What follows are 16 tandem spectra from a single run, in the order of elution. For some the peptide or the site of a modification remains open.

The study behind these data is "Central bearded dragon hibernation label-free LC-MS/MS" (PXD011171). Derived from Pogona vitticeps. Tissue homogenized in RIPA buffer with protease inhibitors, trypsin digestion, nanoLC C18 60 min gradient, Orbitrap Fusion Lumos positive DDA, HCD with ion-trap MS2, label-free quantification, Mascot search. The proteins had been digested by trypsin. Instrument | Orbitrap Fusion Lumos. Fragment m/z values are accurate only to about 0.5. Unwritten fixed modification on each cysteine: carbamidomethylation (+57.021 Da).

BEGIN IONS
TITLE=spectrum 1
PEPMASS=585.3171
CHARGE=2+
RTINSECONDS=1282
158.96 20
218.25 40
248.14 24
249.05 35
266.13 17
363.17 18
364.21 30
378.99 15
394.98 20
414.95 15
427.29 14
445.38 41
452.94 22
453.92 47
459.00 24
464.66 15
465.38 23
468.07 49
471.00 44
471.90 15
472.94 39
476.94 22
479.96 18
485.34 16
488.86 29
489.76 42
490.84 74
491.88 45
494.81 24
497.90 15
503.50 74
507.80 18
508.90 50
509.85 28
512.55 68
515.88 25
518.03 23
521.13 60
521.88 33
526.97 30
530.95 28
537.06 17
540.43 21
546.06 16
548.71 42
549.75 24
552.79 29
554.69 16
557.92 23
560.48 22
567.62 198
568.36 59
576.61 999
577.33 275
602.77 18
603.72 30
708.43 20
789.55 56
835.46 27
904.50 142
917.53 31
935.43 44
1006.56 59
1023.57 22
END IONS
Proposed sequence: QHDTKDKVAK
Match probability: 0.98
Modified residues: none
Elemental formula: C49H84N16O17
Theoretical neutral mass: 1168.6200 Da
Cleavages seen: 5 of 9
Interpreted peaks:
m/z 576.61: precursor-H2O++
m/z 904.50: y8
m/z 1006.56: b9-NH3
m/z 789.55: y7
m/z 935.43: b8-NH3
m/z 445.38: y4
m/z 218.25: y2
m/z 249.05: b2-NH3
m/z 364.21: b3-NH3
m/z 835.46: b7-H2O
m/z 248.14: b2-H2O
m/z 560.48: y5
m/z 708.43: b6-NH3

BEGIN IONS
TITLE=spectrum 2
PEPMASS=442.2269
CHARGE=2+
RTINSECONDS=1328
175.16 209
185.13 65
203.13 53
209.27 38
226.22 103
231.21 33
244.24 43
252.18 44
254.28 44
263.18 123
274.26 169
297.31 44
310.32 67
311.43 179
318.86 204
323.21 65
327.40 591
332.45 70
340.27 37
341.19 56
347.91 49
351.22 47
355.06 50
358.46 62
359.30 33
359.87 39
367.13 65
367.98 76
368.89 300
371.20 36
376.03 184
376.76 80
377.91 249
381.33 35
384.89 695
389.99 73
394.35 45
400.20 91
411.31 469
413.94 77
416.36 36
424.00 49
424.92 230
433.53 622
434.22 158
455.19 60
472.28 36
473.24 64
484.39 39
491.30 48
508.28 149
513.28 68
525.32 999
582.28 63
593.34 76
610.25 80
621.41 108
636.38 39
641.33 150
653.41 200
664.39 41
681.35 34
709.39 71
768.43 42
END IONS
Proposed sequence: no reliable match

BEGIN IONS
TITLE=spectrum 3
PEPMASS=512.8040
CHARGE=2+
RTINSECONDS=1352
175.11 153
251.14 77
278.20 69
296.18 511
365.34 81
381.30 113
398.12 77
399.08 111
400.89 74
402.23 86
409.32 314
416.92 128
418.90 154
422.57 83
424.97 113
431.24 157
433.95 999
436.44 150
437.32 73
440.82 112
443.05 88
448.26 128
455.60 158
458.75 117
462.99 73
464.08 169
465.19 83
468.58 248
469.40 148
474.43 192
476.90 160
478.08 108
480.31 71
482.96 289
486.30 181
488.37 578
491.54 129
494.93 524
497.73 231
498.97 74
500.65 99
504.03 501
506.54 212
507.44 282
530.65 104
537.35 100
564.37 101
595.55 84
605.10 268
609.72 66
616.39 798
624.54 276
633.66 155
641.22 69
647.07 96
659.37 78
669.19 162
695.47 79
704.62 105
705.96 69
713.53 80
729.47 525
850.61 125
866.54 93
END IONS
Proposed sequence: ASHLRTLAR
Match probability: 0.70
Interpreted peaks:
m/z 433.95: y7++
m/z 616.39: y5
m/z 729.47: y6
m/z 296.18: b3
m/z 504.03: precursor-H2O++
m/z 409.32: b4
m/z 175.11: y1
m/z 850.61: b8
m/z 537.35: a5
m/z 866.54: y7
m/z 365.34: y6++
m/z 278.20: b3-H2O

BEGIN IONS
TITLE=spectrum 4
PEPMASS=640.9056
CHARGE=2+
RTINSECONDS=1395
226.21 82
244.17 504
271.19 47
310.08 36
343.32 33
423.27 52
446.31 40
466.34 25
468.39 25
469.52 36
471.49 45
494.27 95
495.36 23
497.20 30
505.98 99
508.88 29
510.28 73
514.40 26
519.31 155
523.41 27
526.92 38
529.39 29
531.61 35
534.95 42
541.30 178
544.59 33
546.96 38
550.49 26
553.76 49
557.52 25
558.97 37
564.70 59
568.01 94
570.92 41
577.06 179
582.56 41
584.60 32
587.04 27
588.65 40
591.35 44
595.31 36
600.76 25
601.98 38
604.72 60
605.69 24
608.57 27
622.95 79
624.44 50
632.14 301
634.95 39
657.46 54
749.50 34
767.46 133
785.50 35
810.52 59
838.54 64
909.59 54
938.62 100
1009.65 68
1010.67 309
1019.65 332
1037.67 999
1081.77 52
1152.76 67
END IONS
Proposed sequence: no reliable match

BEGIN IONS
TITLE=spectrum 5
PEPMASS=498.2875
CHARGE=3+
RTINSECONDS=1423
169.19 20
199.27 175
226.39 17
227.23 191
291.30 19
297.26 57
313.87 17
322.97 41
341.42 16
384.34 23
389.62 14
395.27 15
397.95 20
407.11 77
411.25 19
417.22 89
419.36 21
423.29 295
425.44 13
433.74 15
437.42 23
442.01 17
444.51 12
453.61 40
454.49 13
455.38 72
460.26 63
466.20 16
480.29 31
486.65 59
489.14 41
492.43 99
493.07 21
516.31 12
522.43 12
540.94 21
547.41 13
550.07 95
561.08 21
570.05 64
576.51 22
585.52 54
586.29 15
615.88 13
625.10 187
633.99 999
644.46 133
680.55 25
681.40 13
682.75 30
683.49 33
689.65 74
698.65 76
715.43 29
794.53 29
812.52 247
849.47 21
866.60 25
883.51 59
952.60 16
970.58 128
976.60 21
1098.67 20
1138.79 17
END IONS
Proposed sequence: no peptide assigned

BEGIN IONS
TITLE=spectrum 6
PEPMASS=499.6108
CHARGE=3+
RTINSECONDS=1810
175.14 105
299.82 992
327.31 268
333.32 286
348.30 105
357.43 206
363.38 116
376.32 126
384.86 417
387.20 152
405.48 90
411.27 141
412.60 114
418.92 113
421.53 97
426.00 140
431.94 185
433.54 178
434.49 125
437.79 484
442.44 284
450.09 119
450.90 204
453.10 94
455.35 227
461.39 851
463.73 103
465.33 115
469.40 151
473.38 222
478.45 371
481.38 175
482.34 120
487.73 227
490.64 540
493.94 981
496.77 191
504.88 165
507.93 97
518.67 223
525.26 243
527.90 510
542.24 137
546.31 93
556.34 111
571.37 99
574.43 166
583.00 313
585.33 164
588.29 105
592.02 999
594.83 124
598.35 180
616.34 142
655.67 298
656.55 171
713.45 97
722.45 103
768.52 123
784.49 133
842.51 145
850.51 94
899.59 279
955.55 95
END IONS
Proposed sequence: not identified

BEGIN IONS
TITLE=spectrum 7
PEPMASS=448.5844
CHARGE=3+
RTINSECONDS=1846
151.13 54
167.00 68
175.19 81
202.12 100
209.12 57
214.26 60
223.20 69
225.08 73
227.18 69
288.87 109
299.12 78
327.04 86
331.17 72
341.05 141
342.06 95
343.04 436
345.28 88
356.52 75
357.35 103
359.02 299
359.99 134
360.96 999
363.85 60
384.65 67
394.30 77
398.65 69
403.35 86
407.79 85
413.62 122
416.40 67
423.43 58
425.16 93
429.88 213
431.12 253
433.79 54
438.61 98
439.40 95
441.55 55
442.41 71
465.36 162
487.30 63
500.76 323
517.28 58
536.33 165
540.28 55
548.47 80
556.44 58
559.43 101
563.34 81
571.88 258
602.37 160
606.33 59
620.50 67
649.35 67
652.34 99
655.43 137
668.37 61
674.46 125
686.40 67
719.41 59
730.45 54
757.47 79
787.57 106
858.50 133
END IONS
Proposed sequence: SNAAAAALDKKQR
Match probability: 0.98
Modified residues: none
Elemental formula: C55H98N20O19
Theoretical neutral mass: 1342.7317 Da
Cleavages seen: 9 of 12
Interpreted peaks:
m/z 500.76: y9++
m/z 571.88: y11++
m/z 429.88: y7++
m/z 536.33: y10++
m/z 465.36: y8++
m/z 858.50: y7
m/z 674.46: y5
m/z 787.57: y6
m/z 559.43: y4
m/z 202.12: b2
m/z 652.34: b8-H2O
m/z 175.19: y1
m/z 394.30: y6++
m/z 540.28: b7-NH3

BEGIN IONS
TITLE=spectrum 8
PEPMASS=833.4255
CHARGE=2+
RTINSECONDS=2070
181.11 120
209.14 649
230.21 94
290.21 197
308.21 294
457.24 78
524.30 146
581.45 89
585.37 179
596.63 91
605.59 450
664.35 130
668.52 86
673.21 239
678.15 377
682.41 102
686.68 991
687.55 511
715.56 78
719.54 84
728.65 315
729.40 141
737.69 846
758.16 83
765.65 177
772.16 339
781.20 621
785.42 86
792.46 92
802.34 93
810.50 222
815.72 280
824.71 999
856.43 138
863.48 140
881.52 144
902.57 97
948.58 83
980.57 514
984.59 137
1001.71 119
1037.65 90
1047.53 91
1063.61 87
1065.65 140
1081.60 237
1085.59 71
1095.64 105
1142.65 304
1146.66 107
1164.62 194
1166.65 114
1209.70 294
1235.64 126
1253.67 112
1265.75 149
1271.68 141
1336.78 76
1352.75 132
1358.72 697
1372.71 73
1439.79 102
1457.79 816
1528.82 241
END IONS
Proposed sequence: unidentified

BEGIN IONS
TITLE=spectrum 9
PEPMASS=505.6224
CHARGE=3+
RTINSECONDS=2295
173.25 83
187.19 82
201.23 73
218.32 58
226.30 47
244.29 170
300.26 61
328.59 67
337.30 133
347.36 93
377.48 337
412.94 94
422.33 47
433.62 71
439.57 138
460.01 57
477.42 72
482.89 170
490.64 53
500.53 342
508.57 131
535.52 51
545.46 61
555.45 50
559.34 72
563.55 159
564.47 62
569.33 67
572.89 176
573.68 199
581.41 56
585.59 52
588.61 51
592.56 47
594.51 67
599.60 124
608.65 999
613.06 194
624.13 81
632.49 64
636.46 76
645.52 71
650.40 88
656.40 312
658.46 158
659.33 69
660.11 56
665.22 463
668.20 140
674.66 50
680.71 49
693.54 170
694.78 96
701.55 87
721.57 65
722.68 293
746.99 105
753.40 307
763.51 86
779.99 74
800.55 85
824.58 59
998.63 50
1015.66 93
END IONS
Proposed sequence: ADIAESQVNKLKAK
Match probability: 0.95
Modified residues: none
Elemental formula: C65H115N19O22
Theoretical neutral mass: 1513.8464 Da
Cleavages seen: 9 of 13
Source protein: Myosin-6 (LOC110087834, A0ABM5EJ37)
Interpreted peaks:
m/z 608.65: y11++
m/z 665.22: y12++
m/z 722.68: y13++
m/z 572.89: y10++
m/z 508.57: y9++
m/z 599.60: y11-H2O++
m/z 1015.66: y9
m/z 701.55: y6
m/z 800.55: y7
m/z 187.19: b2
m/z 300.26: b3
m/z 218.32: y2
m/z 585.59: b11++
m/z 998.63: y9-NH3

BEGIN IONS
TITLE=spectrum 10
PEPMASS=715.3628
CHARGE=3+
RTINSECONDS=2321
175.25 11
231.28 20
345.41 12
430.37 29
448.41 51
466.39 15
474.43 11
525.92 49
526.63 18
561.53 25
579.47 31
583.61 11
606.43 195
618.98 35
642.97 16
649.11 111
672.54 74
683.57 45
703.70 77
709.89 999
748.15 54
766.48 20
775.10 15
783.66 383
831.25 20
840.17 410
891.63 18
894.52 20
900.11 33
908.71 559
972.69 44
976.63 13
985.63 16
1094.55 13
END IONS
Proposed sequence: unassigned

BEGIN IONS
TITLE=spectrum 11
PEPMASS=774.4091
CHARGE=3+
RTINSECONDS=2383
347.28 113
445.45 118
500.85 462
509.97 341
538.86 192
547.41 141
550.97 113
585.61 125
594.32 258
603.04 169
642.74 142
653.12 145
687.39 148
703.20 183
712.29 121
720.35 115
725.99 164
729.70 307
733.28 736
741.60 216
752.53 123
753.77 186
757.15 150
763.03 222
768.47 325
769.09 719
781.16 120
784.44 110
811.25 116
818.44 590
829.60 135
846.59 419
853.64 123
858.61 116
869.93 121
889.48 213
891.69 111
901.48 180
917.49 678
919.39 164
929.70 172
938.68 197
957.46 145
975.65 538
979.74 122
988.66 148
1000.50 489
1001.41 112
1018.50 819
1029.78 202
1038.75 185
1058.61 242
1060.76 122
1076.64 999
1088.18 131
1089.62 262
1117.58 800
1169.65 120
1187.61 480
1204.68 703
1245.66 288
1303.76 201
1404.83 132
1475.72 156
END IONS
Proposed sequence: VTSREGGMVTVQTENGKTVTVK
Match probability: 0.99
Modified residues: none
Elemental formula: C96H169N29O35S
Theoretical neutral mass: 2320.2057 Da
Cleavages seen: 14 of 21
Source protein: Myosin-6 (LOC110087834, A0ABM5EJ37)
Interpreted peaks:
m/z 1076.64: y10
m/z 1018.50: b10
m/z 1117.58: b11
m/z 1204.68: y11
m/z 917.49: b9
m/z 818.44: b8
m/z 975.65: y9
m/z 1000.50: b10-H2O
m/z 846.59: y8 or y16++
m/z 509.97: b10++
m/z 768.47: precursor-H2O+++
m/z 1245.66: b12
m/z 1058.61: y10-H2O
m/z 741.60: y21+++
m/z 889.48: a9
m/z 1029.78: b20-H2O++
m/z 1303.76: y12
m/z 938.68: b18++
m/z 538.86: y10++
m/z 1038.75: b20++
m/z 703.20: y13++
m/z 929.70: b18-H2O++
m/z 603.04: y11++
m/z 725.99: b21+++
m/z 1475.72: b14
m/z 687.39: b7
m/z 547.41: y5
m/z 1404.83: y13
m/z 1088.18: b21++
m/z 752.53: y14++
m/z 347.28: y3
m/z 1001.41: b10-H2O iso1

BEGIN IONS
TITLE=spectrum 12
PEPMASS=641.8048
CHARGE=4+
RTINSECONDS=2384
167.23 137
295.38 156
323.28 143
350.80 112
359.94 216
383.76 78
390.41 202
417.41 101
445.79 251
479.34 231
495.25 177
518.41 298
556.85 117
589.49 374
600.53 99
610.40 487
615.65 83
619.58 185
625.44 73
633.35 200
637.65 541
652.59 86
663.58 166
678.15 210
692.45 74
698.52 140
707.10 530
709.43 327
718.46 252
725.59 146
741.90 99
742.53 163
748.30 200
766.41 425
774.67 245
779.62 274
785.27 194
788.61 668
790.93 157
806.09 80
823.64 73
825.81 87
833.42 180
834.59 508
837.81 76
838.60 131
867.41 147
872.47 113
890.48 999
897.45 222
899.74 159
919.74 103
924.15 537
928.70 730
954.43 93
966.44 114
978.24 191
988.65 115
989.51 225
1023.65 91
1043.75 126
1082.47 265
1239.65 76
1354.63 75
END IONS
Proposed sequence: no reliable match

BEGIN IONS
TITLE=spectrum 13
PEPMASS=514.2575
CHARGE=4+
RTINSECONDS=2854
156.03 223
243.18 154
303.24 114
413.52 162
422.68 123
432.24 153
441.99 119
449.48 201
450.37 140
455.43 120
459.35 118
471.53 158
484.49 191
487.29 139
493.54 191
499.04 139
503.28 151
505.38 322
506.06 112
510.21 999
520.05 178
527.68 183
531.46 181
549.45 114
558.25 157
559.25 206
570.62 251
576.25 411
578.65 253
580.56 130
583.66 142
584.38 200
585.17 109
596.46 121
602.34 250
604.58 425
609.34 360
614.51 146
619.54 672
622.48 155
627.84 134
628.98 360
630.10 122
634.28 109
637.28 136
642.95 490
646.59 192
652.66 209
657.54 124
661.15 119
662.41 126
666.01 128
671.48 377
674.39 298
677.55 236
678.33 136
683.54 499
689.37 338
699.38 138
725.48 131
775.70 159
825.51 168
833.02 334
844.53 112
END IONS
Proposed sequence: unassigned

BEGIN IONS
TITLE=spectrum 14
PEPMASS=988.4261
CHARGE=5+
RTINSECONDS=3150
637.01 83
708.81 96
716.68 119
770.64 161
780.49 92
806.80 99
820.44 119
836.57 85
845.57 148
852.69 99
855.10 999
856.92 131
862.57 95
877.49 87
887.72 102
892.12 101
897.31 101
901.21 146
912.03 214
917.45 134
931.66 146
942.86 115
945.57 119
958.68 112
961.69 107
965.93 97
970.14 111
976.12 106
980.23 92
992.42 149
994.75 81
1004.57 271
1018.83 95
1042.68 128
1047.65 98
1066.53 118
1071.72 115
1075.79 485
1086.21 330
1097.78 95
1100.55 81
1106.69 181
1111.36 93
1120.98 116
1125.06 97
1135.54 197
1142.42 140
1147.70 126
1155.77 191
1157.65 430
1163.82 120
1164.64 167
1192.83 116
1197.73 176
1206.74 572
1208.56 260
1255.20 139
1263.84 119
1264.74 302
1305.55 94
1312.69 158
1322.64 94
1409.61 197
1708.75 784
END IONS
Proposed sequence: none found

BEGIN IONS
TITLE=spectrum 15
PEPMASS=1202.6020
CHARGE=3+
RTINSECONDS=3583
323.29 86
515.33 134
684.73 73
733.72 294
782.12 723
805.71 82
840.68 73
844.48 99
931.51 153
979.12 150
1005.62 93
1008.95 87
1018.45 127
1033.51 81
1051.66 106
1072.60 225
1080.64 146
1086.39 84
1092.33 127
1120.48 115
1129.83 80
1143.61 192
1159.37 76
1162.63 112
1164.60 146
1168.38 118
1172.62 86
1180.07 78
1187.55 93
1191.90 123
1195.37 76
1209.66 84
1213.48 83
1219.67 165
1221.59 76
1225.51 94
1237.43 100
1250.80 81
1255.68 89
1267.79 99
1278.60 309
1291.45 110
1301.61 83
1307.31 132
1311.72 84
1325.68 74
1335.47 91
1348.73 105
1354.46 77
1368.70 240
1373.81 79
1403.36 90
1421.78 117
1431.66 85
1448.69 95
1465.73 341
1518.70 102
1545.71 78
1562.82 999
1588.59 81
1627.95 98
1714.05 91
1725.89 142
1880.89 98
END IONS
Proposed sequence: TDTVYRSPIMNPYAASLYPPPQAPAANYPAAAAR
Match probability: 0.90
Modified residues: none
Elemental formula: C163H245N43O48S
Theoretical neutral mass: 3604.7773 Da
Cleavages seen: 11 of 33
Source protein: Fibulin-5 (FBLN5, A0A6J0UIF8)
Interpreted peaks:
m/z 1562.82: y16
m/z 782.12: y16++
m/z 1465.73: y15
m/z 1278.60: b11
m/z 1368.70: y14
m/z 1072.60: y11
m/z 1143.61: y12
m/z 1164.60: b10 or y23++
m/z 1725.89: y17
m/z 1307.31: b24-H2O++
m/z 1168.38: b21++
m/z 1267.79: b23++
m/z 1880.89: b17
m/z 1448.69: y15-NH3
m/z 805.71: b14++
m/z 1033.51: b9
m/z 1545.71: y16-NH3
m/z 1221.59: y24++
m/z 1159.37: b21-H2O++
m/z 684.73: y14++

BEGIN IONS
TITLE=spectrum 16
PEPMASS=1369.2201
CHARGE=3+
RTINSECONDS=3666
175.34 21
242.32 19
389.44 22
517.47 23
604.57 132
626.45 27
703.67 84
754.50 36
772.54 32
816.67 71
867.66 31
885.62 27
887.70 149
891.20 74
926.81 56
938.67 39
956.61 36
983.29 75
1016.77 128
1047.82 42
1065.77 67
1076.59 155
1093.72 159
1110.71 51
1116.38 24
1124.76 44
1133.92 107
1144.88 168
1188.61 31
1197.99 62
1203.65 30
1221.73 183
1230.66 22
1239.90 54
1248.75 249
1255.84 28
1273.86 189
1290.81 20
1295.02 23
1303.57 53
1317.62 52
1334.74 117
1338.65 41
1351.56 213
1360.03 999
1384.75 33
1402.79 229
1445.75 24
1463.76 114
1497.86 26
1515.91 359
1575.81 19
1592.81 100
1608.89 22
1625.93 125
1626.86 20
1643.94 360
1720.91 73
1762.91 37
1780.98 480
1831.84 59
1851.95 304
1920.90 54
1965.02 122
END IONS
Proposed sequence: no peptide assigned